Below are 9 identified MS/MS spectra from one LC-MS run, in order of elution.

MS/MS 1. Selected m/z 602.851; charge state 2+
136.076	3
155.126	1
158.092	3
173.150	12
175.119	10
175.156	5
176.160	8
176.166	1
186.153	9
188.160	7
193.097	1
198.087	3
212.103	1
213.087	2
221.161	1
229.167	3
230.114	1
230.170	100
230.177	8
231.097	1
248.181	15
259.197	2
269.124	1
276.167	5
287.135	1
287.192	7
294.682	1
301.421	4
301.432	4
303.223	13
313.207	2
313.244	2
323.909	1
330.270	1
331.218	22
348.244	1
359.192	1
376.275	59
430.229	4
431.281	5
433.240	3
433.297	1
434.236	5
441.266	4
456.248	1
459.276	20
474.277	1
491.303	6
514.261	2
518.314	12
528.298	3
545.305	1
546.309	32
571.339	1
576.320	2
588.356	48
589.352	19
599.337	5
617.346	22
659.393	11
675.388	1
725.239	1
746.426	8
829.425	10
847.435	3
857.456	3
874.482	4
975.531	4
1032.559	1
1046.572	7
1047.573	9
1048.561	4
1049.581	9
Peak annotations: 213.087: int. PD, 230.170: intact tag, 269.124: int. QSA-H2O, 287.135: int. QSA, 303.223: a(1), 331.218: b(1), 376.275: y(1), 431.281: a(2), 441.266: b(2)-H2O, 459.276: b(2), 474.277: y(2)-NH3, 491.303: y(2), 518.314: a(3), 528.298: b(3)-H2O, 546.309: b(3), 588.356: y(3), 589.352: a(4), 599.337: b(4)-H2O, 617.346: b(4), 659.393: y(4), 746.426: y(5), 829.425: b(6), 857.456: y(6)-NH3, 874.482: y(6)
Shortlist:
#1 [+229.1629]-TQSAPDK[+229.1629]: 99%
Explained intensity: 69%
Bond coverage: 6 of 6
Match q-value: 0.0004
Measured neutral mass: 1203.687 Da

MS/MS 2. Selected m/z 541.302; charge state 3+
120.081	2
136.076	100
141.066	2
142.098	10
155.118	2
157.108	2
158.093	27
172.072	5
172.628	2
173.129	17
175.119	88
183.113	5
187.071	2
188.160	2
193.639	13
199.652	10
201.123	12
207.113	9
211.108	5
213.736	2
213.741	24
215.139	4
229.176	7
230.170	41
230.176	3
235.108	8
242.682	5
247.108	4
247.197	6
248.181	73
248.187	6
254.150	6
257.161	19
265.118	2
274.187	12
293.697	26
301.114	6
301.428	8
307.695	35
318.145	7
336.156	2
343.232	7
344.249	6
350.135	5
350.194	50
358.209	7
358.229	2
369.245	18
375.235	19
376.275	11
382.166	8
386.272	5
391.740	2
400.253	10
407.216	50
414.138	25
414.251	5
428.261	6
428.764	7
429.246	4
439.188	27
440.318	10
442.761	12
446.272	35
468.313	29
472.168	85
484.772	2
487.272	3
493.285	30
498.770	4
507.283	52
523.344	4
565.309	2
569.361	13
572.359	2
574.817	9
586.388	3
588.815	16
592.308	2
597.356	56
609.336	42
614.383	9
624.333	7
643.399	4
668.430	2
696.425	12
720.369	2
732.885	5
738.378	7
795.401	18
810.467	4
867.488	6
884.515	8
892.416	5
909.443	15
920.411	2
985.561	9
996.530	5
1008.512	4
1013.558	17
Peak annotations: 136.076: immonium Y, 157.108: y(1)-H2O, 158.093: y(1)-NH3, 172.072: int. NG, 173.129: int. TV-CO, 175.119: y(1), 183.113: int. TV-H2O, 187.071: int. GE, 193.639: b(1)^2, 201.123: int. TV, 207.113: int. YA-CO, 230.170: intact tag, 235.108: int. YA, 257.161: y(2)-NH3, 274.187: y(2), 301.114: int. NGE, 307.695: b(3)^2, 318.145: int. YAT-H2O, 336.156: int. YAT, 350.135: int. GEY, 358.209: y(3)-NH3, 375.235: y(3), 386.272: b(1), 414.251: b(5)^2, 428.261: y(4)-H2O, 429.246: y(4)-NH3, 442.761: b(6)^2, 446.272: y(4), 468.313: b(2)-NH3, 498.770: b(7)-NH3^2, 507.283: b(7)^2, 586.388: a(3), 588.815: b(8)^2, 592.308: y(5)-NH3, 597.356: b(3)-NH3, 609.336: y(5), 614.383: b(3), 624.333: b(9)^2, 696.425: b(4)-NH3, 720.369: y(6)-H2O, 738.378: y(6), 795.401: y(7), 810.467: b(5)-NH3, 867.488: b(6)-NH3, 884.515: b(6), 892.416: y(8)-NH3, 909.443: y(8), 985.561: a(7), 996.530: b(7)-NH3, 1008.512: y(9), 1013.558: b(7)
Shortlist:
#1 [+229.1629]-RVEVNGEYATVR: 99%
Explained intensity: 58%
Bond coverage: 10 of 11
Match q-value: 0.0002
Measured neutral mass: 1620.884 Da

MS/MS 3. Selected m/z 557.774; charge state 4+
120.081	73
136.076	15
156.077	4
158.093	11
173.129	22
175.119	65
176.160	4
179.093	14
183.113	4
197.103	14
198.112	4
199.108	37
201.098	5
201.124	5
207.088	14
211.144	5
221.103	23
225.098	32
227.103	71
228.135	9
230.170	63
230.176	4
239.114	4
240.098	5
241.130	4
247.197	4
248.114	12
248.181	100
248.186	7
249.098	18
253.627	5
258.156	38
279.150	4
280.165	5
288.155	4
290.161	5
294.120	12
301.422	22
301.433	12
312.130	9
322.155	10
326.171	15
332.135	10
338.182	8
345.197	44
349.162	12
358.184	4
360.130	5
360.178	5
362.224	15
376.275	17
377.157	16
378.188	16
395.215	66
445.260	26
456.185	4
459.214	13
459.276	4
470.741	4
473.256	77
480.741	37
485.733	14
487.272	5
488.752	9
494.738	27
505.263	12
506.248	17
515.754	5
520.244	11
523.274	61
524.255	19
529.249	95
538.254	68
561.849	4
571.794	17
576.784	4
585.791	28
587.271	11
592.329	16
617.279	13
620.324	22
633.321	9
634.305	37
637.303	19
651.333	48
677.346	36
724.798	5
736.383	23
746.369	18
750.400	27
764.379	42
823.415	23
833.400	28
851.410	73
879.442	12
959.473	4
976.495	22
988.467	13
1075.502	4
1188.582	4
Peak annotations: 120.081: immonium F, 158.093: y(1)-NH3, 173.129: int. SL-CO, 175.119: y(1), 183.113: int. SL-H2O, 197.103: int. SH-CO, 199.108: int. PE-CO, 201.124: int. SL, 207.088: int. SH-H2O, 211.144: int. LP, 225.098: int. SH, 227.103: int. PE, 228.135: int. VQ, 230.170: intact tag, 239.114: y(5)^3, 258.156: y(2)-CH4SO, 294.120: int. SSH-H2O, 312.130: int. SSH, 322.155: y(2), 326.171: int. PEV, 338.182: int. HSL, 345.197: b(1), 395.215: y(3)-CH4SO, 445.260: a(2), 459.214: y(3), 473.256: b(2), 485.733: b(7)-H2O^2, 494.738: b(7)^2, 523.274: y(4)-CH4SO, 529.249: b(8)-H2O^2, 538.254: b(8)^2, 585.791: b(9)-H2O^2, 587.271: y(4), 592.329: a(3), 620.324: b(3), 651.333: y(5)-CH4SO, 677.346: b(4), 736.383: a(5), 746.369: b(5)-H2O, 750.400: y(6)-CH4SO, 764.379: b(5), 823.415: a(6), 833.400: b(6)-H2O, 851.410: b(6), 879.442: y(7)-CH4SO, 976.495: y(8)-CH4SO, 988.467: b(7), 1075.502: b(8), 1188.582: b(9)
Shortlist:
#1 [+229.1629]-DQFGSSHSLPEVQQHM[+15.9949]R: 99%
Explained intensity: 70%
Bond coverage: 14 of 16
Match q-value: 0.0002
Measured neutral mass: 2227.067 Da

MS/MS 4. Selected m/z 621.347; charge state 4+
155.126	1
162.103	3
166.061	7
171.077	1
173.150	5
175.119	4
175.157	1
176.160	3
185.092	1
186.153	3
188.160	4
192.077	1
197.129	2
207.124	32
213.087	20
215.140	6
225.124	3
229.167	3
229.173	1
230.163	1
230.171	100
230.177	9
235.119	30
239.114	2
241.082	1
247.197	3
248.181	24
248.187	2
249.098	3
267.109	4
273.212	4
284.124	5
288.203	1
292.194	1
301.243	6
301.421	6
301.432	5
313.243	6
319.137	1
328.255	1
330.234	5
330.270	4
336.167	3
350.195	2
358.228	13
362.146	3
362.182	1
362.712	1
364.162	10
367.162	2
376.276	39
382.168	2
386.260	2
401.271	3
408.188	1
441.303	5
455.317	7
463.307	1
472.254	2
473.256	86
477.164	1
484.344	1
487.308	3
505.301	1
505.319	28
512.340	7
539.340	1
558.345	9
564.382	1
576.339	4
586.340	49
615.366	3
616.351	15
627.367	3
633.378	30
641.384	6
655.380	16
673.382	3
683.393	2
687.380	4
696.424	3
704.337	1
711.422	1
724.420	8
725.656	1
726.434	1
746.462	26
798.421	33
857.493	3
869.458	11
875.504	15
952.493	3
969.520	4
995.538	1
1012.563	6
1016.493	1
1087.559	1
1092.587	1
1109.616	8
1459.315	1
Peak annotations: 185.092: int. PD-CO, 207.124: int. PH-CO, 213.087: int. PD, 230.171: intact tag, 235.119: int. PH, 239.114: int. HE-CO, 249.098: int. HE-H2O, 267.109: int. HE, 284.124: int. PDA, 330.234: a(1), 358.228: b(1), 364.162: int. PHE, 376.276: y(1), 455.317: int. K[+229.1629]P, 473.256: b(2), 487.308: y(2)-H2O, 505.301: int. M[+15.9949]K[+229.1629], 505.319: y(2), 558.345: a(3), 576.339: int. AM[+15.9949]K[+229.1629], 586.340: b(3), 615.366: y(3)-H2O, 616.351: y(3)-NH3, 633.378: y(3), 683.393: b(4), 687.380: b(8)^2, 746.462: y(4), 798.421: b(5), 857.493: y(5)-H2O, 869.458: b(6), 875.504: y(5), 952.493: b(7)-CH4SO, 995.538: y(6)-NH3, 1012.563: y(6), 1016.493: b(7), 1092.587: y(7)-NH3, 1109.616: y(7)
Shortlist:
#1 [+229.1629]-QDLPDAM[+15.9949]K[+229.1629]PHEIQEK[+229.1629]: 99%
Explained intensity: 74%
Bond coverage: 14 of 14
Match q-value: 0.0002
Measured neutral mass: 2481.359 Da

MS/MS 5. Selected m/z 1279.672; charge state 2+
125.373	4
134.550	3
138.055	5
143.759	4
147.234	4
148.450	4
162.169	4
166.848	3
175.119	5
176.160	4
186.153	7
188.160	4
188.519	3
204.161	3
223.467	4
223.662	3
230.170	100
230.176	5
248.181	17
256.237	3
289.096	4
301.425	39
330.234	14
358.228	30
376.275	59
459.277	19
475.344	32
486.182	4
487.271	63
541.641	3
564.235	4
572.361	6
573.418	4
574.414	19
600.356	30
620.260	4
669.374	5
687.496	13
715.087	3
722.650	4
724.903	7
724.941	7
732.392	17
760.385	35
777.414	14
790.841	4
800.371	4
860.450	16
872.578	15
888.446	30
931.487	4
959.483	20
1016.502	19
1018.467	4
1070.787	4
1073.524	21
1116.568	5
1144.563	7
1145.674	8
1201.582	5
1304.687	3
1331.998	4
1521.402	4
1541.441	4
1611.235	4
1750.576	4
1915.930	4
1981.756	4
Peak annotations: 230.170: intact tag, 289.096: int. C[+57.0215]Q, 330.234: a(1), 358.228: b(1), 376.275: y(1), 459.277: a(2), 475.344: y(2), 486.182: int. PDGTD, 487.271: b(2), 572.361: a(3), 574.414: y(3), 600.356: b(3), 687.496: y(4), 732.392: a(4), 760.385: b(4), 860.450: a(5), 872.578: y(6), 888.446: b(5), 931.487: a(6), 959.483: b(6), 1016.502: b(7), 1073.524: b(8), 1116.568: a(9), 1144.563: b(9), 1145.674: y(9), 1201.582: b(10)
Shortlist:
#1 [+229.1629]-QELC[+57.0215]QAGGAGPDGTDGQLVVK[+229.1629]: 99%
Explained intensity: 72%
Bond coverage: 16 of 20
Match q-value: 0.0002
Measured neutral mass: 2557.329 Da

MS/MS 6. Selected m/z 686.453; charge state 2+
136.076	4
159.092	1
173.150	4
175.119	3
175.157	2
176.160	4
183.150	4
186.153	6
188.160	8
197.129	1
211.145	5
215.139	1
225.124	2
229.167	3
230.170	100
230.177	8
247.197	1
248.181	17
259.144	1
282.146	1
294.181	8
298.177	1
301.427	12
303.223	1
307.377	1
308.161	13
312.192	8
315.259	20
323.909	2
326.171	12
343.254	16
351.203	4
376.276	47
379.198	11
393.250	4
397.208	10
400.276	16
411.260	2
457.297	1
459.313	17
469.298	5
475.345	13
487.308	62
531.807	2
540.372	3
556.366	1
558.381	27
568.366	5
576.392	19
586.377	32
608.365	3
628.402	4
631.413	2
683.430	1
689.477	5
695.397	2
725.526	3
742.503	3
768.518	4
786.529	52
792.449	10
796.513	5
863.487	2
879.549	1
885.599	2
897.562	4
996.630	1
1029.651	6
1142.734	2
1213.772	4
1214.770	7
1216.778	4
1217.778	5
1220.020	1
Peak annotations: 183.150: int. PL-CO, 197.129: int. VP, 211.145: int. PL, 215.139: int. LT, 230.170: intact tag, 294.181: int. PLT-H2O, 312.192: int. PLT, 315.259: a(1), 343.254: b(1), 376.276: y(1), 400.276: b(2), 411.260: int. VPLT, 459.313: a(3), 469.298: b(3)-H2O, 475.345: y(2), 487.308: b(3), 558.381: y(3)-H2O, 568.366: b(4)-H2O, 576.392: y(3), 586.377: b(4), 683.430: b(5), 689.477: y(4), 768.518: y(5)-H2O, 786.529: y(5), 796.513: b(6), 879.549: b(7)-H2O, 885.599: y(6), 897.562: b(7), 996.630: b(8), 1029.651: y(8)
Shortlist:
#1 [+229.1629]-LGSVPLTVK[+229.1629]: 99%
Explained intensity: 71%
Bond coverage: 8 of 8
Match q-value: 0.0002
Measured neutral mass: 1370.891 Da

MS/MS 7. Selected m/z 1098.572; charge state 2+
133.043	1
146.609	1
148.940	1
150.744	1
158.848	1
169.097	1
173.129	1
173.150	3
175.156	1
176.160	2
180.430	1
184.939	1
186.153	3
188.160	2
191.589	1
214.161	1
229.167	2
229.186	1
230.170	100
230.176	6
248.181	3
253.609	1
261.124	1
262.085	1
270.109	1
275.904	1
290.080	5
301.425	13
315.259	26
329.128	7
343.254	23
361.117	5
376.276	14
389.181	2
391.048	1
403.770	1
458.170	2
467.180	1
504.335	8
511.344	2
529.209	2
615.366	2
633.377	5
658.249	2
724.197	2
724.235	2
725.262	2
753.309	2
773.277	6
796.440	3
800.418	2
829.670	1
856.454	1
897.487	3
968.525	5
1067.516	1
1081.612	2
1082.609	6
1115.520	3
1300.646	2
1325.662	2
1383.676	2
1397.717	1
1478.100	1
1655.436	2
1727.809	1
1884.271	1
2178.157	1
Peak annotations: 133.043: immonium C(cam), 230.170: intact tag, 315.259: a(1), 329.128: int. PAC[+57.0215], 343.254: b(1), 361.117: int. AC[+57.0215]E, 376.276: y(1), 458.170: int. PAC[+57.0215]E, 504.335: y(2), 511.344: b(3), 529.209: int. PAC[+57.0215]EA, 615.366: y(3)-H2O, 633.377: y(3), 658.249: int. PAC[+57.0215]EAE, 796.440: y(4), 800.418: b(5), 897.487: y(5), 968.525: y(6), 1081.612: y(7), 1115.520: b(8)
Shortlist:
#1 [+229.1629]-LPAC[+57.0215]EAEDLATYEQK[+229.1629]: 99%
Explained intensity: 68%
Bond coverage: 10 of 14
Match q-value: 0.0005
Measured neutral mass: 2195.129 Da

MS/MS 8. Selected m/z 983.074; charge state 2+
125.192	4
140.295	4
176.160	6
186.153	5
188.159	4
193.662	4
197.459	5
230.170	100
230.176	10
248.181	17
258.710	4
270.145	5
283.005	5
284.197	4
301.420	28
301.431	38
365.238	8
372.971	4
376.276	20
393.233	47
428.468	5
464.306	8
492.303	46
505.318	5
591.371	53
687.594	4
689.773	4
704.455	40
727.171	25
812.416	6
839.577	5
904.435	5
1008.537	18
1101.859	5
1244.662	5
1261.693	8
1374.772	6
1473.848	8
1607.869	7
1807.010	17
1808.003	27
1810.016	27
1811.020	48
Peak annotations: 230.170: intact tag, 365.238: a(1), 376.276: y(1), 393.233: b(1), 464.306: a(2), 492.303: b(2), 505.318: y(2), 591.371: b(3), 704.455: b(4), 812.416: y(4), 1008.537: y(6), 1244.662: y(8)-NH3, 1261.693: y(8), 1374.772: y(9), 1473.848: y(10)
Shortlist:
#1 [+229.1629]-YVVLPRPVC[+57.0215]FEK[+229.1629]: 99%
Explained intensity: 54%
Bond coverage: 8 of 11
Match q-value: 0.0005
Measured neutral mass: 1964.133 Da

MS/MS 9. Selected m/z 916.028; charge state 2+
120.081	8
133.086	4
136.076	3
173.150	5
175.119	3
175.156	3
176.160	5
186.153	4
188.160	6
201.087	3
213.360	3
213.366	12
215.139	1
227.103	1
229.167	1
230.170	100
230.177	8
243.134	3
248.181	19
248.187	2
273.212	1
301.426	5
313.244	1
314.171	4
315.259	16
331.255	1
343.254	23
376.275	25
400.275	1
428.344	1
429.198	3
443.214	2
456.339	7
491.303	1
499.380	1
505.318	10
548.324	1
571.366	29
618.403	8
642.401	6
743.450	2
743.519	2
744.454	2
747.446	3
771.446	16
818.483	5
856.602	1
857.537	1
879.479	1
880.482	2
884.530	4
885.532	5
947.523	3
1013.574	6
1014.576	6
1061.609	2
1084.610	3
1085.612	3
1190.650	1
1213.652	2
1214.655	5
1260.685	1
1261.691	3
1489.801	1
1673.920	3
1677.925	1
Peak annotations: 230.170: intact tag, 314.171: int. AEL, 315.259: a(1), 343.254: b(1), 376.275: y(1), 428.344: a(2), 429.198: int. LDAE, 443.214: int. AELE, 456.339: b(2), 505.318: y(2), 571.366: b(3), 618.403: y(3), 642.401: b(4), 743.450: a(5), 747.446: y(4), 771.446: b(5), 818.483: y(5), 884.530: b(6), 885.532: b(6) iso1, 947.523: y(6), 1013.574: b(7), 1014.576: b(7) iso1, 1084.610: b(8), 1085.612: b(8) iso1, 1213.652: b(9), 1260.685: y(9)
Shortlist:
#1 [+229.1629]-ILDAELEAELEK[+229.1629]: 99%
Explained intensity: 69%
Bond coverage: 11 of 11
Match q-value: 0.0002
Measured neutral mass: 1830.041 Da

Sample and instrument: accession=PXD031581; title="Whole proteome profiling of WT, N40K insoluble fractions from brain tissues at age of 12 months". In terms of species, the sample is from Mus musculus. For digestion, trypsin was used. Fragmentation by HCD; spectra measured on Q Exactive HF.